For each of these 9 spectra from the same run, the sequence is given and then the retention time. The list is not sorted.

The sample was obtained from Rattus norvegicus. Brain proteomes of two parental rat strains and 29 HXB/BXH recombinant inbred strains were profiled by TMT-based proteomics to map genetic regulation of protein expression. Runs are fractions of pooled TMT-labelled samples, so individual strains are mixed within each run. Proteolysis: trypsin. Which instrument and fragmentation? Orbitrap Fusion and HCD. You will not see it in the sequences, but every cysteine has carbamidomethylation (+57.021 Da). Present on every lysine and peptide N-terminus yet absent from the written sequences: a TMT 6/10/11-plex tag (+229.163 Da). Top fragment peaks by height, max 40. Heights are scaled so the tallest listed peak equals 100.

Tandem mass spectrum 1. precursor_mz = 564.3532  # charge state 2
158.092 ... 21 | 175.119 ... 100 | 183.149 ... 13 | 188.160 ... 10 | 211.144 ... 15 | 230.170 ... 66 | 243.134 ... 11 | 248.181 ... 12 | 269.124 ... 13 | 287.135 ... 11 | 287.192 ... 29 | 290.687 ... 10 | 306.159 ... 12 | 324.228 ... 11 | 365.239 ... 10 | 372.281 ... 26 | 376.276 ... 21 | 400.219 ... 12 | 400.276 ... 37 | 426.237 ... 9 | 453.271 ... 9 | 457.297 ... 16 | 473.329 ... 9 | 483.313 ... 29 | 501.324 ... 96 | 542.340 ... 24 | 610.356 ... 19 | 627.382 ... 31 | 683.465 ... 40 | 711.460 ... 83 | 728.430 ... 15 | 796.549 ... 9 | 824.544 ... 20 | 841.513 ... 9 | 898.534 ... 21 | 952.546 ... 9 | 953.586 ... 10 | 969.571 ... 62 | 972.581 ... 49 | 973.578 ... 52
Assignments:
- 175.119: y1+ +R
- 627.382: y5+
- 728.430: y6+ +T
- 841.513: y7+ +I
- 287.192: b1+ +G
- 400.276: b2+ +I
- 501.324: b3+ +T
- 711.460: b5+ +PL
- 824.544: b6+ +L
- 953.586: b7+ +E
- 158.092: y1-NH3+
- 287.135: y2-NH3+
- 400.219: y3-NH3+
- 610.356: y5-NH3+
- 483.313: b3-H2O+
- 372.281: a2+
- 473.329: a3+
- 683.465: a5+
- 796.549: a6+
- 183.149: internal-PL-CO
- 211.144: internal-PL
- 243.134: internal-LE
- 324.228: internal-PLL
- 453.271: internal-PLLE
- 230.170: tag ion
Sequence: GITPLLER
Assignment confidence: secure
Next best: n/a
Eluted at 32.4 min

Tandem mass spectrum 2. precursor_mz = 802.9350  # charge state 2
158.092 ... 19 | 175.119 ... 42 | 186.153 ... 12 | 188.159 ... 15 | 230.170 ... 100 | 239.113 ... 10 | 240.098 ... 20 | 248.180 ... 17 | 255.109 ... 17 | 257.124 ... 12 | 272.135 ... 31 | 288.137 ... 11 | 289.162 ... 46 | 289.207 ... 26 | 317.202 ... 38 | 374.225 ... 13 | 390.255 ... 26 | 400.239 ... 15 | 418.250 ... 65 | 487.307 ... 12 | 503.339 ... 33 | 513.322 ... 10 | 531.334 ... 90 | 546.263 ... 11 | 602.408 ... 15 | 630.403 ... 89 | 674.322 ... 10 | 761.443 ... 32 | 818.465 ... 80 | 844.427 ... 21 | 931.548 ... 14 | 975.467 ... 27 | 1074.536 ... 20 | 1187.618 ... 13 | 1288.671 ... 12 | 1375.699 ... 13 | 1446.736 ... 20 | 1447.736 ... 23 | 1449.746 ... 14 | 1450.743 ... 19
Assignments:
- 175.119: y1+ +R
- 289.162: y2+ +N
- 546.263: y4+ +QE
- 674.322: y5+ +Q
- 844.427: y7+ +GI
- 975.467: y8+ +M
- 1074.536: y9+ +V
- 1187.618: y10+ +L
- 1288.671: y11+ +T
- 317.202: b1+ +S
- 418.250: b2+ +T
- 531.334: b3+ +L
- 630.403: b4+ +V
- 761.443: b5+ +M
- 818.465: b6+ +G
- 931.548: b7+ +I
- 158.092: y1-NH3+
- 272.135: y2-NH3+
- 400.239: b2-H2O+
- 513.322: b3-H2O+
- 289.207: a1+
- 390.255: a2+
- 503.339: a3+
- 602.408: a4+
- 257.124: internal-QQ
- 288.137: internal-VMG
- 230.170: tag ion
Sequence: STLVMGIQQENR
Assignment confidence: secure
Next best: n/a
Eluted at 29.7 min

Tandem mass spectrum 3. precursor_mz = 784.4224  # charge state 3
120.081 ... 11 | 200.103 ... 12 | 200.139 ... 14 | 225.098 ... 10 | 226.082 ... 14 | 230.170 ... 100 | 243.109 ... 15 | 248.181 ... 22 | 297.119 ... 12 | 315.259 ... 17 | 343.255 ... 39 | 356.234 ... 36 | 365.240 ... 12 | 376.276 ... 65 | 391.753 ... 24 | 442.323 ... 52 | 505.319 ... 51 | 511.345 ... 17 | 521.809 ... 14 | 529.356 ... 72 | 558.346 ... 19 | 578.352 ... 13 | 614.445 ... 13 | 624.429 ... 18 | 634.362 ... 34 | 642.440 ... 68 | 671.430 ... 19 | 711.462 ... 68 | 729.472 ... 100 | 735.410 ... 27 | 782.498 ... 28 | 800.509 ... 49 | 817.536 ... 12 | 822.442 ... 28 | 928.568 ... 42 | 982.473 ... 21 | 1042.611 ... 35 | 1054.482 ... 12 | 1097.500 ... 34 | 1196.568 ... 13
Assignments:
- 376.276: y1+ +K
- 505.319: y2+ +E
- 634.362: y3+ +E
- 735.410: y4+ +T
- 822.442: y5+ +S
- 982.473: y6+ +C
- 1097.500: y7+ +D
- 1196.568: y8+ +V
- 343.255: b1+ +L
- 442.323: b2+ +V
- 529.356: b3+ +S
- 642.440: b4+ +L
- 729.472: b5+ +S
- 800.509: b6+ +A
- 928.568: b7+ +Q
- 1042.611: b8+ +N
- 511.345: b3-H2O+
- 624.429: b4-H2O+
- 711.462: b5-H2O+
- 782.498: b6-H2O+
- 315.259: a1+
- 614.445: a4+
- 200.103: internal-AQ
- 243.109: internal-QN
- 230.170: tag ion
Sequence: LVSLSAQNLVDCSTEEK
Assignment confidence: secure
Next best: n/a
Eluted at 46.1 min

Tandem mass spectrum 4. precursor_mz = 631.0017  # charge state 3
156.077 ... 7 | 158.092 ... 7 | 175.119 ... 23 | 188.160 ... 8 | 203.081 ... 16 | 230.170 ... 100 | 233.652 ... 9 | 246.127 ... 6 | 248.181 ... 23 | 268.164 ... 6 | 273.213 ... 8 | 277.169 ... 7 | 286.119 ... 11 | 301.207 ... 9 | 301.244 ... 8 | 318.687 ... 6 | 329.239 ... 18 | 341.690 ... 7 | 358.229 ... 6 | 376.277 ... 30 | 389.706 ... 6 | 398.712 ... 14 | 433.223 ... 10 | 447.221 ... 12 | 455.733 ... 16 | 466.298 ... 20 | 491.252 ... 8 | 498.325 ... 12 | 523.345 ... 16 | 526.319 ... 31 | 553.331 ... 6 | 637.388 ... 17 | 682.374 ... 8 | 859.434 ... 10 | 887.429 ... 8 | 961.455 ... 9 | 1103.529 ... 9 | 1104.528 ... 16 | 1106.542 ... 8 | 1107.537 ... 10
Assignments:
- 376.277: y1+ +K
- 523.345: y2+ +F
- 637.388: y3+ +N
- 329.239: b1+ +V
- 466.298: b2+ +H
- 233.652: b2++
- 553.331: b3+ +S
- 277.169: b3++
- 682.374: b4+ +E
- 341.690: b4++
- 398.712: b5++ +N
- 455.733: b6++ +N
- 491.252: b7++ +A
- 268.164: b3-H2O++
- 389.706: b5-H2O++
- 447.221: b6-NH3++
- 301.244: a1+
- 230.170: tag ion
Sequence: VHSENNACINFK
Assignment confidence: secure
Next best: n/a
Eluted at 23.0 min

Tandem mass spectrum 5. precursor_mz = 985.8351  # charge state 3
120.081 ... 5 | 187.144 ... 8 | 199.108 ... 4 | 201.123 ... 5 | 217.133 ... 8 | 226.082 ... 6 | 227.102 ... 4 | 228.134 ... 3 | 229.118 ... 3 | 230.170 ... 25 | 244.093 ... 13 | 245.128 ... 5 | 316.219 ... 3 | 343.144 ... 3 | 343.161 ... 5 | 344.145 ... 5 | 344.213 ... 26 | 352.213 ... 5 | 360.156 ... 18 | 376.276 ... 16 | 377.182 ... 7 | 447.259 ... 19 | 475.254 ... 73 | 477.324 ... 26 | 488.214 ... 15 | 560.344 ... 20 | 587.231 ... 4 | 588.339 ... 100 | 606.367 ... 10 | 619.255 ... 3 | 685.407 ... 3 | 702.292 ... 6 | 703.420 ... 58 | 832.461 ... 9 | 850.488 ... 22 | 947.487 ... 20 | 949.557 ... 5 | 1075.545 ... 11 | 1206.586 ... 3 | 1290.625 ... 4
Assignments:
- 376.276: y1+ +K
- 477.324: y2+ +T
- 606.367: y3+ +E
- 703.420: y4+ +P
- 352.213: y4++
- 850.488: y5+ +F
- 949.557: y6+ +V
- 344.213: b1+ +N
- 475.254: b2+ +M
- 588.339: b3+ +I
- 832.461: b5+ +PF
- 947.487: b6+ +D
- 1075.545: b7+ +Q
- 1206.586: b8+ +M
- 685.407: y4-H2O+
- 316.219: a1+
- 447.259: a2+
- 560.344: a3+
- 199.108: internal-PE-CO
- 201.123: internal-ID-CO
- 217.133: internal-PF-CO
- 227.102: internal-PE
- 228.134: internal-LN
- 229.118: internal-ID
- 244.093: internal-DQ
- 245.128: internal-PF
- 343.161: internal-DLN
- 344.145: internal-IDD
- 360.156: internal-PFD
- 488.214: internal-PFDQ
- 619.255: internal-PFDQM
- 120.081: imm. F
- 230.170: tag ion
Sequence: NMIPFDQMTIDDLNEVFPETK
Assignment confidence: secure
Next best: n/a
Eluted at 63.7 min

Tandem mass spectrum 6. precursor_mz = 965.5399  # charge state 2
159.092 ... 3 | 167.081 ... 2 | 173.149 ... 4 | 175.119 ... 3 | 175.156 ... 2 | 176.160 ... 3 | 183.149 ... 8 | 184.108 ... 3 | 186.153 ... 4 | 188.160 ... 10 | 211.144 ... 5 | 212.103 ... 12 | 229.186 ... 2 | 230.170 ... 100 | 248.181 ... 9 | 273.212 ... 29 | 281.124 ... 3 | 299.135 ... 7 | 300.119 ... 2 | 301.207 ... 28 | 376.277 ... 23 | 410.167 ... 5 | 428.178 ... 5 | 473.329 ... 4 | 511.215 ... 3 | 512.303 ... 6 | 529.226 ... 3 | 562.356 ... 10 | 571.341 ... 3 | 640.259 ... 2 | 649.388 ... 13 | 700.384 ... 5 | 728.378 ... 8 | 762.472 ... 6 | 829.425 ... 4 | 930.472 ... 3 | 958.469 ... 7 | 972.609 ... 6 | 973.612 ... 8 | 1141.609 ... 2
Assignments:
- 376.277: y1+ +K
- 562.356: y2+ +W
- 649.388: y3+ +S
- 762.472: y4+ +L
- 972.609: y6+ +PL
- 301.207: b1+ +A
- 512.303: b3+ +PN
- 728.378: b5+ +SE
- 829.425: b6+ +T
- 958.469: b7+ +E
- 273.212: a1+
- 700.384: a5+
- 930.472: a7+
- 281.124: internal-PNS-H2O
- 299.135: internal-PNS
- 428.178: internal-PNSE
- 529.226: internal-PNSET
- 159.092: imm. W
- 230.170: tag ion
- 973.612: y6+ M+1
Sequence: APNSETEPLLSWK
Assignment confidence: secure
Next best: n/a
Eluted at 44.7 min

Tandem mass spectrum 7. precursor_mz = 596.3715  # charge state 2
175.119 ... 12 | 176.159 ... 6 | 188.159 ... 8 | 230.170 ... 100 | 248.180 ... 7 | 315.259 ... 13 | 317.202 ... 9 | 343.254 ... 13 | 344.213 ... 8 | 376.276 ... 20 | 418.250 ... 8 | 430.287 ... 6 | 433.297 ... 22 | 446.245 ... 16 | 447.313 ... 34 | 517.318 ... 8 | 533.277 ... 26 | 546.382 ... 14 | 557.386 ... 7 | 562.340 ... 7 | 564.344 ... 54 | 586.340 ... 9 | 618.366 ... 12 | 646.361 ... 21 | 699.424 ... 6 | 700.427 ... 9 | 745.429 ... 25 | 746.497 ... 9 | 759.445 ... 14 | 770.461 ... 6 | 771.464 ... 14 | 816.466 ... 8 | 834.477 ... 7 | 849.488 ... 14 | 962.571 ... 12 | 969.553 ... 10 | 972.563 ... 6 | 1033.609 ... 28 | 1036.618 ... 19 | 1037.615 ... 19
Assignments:
- 376.276: y1+ +K
- 433.297: y2+ +G
- 546.382: y3+ +L
- 746.497: y5+ +SL
- 317.202: b1+ +S
- 446.245: b2+ +E
- 533.277: b3+ +S
- 646.361: b4+ +L
- 759.445: b5+ +L
- 816.466: b6+ +G
- 418.250: a2+
- 618.366: a4+
- 230.170: tag ion
Sequence: SESLLGK
Assignment confidence: secure
Next best: n/a
Eluted at 27.4 min

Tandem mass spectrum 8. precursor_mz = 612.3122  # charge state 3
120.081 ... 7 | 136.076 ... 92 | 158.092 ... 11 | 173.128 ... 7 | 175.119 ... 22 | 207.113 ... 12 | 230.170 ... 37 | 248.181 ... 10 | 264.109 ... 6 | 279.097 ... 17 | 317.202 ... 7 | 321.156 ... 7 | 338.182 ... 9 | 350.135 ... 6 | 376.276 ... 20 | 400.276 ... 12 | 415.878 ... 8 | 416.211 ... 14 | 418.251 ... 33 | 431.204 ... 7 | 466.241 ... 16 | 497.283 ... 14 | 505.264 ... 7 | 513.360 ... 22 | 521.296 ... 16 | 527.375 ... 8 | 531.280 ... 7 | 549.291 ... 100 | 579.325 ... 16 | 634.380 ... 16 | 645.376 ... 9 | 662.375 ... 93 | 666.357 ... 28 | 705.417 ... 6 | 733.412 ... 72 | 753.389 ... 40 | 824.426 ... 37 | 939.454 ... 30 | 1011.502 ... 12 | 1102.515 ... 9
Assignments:
- 175.119: y1+ +R
- 338.182: y2+ +Y
- 466.241: y3+ +Q
- 579.325: y4+ +I
- 666.357: y5+ +S
- 753.389: y6+ +S
- 824.426: y7+ +A
- 939.454: y8+ +D
- 1102.515: y9+ +Y
- 317.202: b1+ +S
- 418.251: b2+ +T
- 549.291: b3+ +M
- 662.375: b4+ +L
- 733.412: b5+ +A
- 1011.502: b7+ +YD
- 158.092: y1-NH3+
- 321.156: y2-NH3+
- 531.280: b3-H2O+
- 521.296: a3+
- 634.380: a4+
- 705.417: a5+
- 279.097: internal-YD
- 350.135: internal-AYD
- 416.211: internal-SSIQ
- 136.076: imm. Y
- 230.170: tag ion
Sequence: STMLAYDASSIQYR
Assignment confidence: secure
Next best: n/a
Eluted at 38.2 min

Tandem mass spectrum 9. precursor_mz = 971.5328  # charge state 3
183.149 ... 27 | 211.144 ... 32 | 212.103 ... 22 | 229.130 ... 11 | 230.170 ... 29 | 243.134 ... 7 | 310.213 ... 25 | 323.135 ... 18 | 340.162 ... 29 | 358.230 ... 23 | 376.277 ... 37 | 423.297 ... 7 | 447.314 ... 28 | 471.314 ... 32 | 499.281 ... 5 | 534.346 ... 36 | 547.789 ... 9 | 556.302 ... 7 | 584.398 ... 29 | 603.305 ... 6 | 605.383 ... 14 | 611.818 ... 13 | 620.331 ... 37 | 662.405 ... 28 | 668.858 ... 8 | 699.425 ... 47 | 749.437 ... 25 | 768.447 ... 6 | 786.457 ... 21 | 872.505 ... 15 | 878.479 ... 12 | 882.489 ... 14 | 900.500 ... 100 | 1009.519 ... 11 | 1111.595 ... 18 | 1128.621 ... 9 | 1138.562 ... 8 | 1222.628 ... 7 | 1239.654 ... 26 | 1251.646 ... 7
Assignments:
- 376.277: y1+ +K
- 447.314: y2+ +A
- 534.346: y3+ +S
- 605.383: y4+ +A
- 662.405: y5+ +G
- 749.437: y6+ +S
- 878.479: y7+ +E
- 1009.519: y8+ +M
- 1138.562: y9+ +E
- 1251.646: y10+ +L
- 358.230: b1+ +Q
- 471.314: b2+ +L
- 584.398: b3+ +I
- 699.425: b4+ +D
- 786.457: b5+ +S
- 900.500: b6+ +N
- 1111.595: b8+ +PN
- 1239.654: b9+ +Q
- 768.447: b5-H2O+
- 882.489: b6-H2O+
- 1222.628: b9-NH3+
- 872.505: a6+
- 183.149: internal-PL-CO
- 211.144: internal-PL
- 212.103: internal-NP
- 243.134: internal-LE
- 310.213: internal-PLV
- 340.162: internal-PNQ
- 423.297: internal-PLVI
- 230.170: tag ion
Sequence: QLIDSNPNQPLVILEMESGASAK
Assignment confidence: secure
Next best: n/a
Eluted at 57.4 min